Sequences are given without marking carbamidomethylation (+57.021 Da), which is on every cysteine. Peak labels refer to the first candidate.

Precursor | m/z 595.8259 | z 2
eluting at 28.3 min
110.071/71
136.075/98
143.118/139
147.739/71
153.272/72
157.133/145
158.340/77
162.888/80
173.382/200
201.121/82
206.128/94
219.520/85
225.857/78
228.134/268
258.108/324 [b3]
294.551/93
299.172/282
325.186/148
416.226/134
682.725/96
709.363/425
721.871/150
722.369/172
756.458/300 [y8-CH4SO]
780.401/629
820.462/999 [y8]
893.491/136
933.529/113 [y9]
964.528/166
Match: ADAIGM[Oxidation]SGLLVK
Match probability: 60%
Precursor neutral mass: 1189.637 Da

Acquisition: The sample analysed here came from Ferrimicrobium acidiphilum DSM 19497. Proteins were subjected to digestion with trypsin. Tandem mass spectra were obtained on Orbitrap Fusion by means of HCD fragmentation.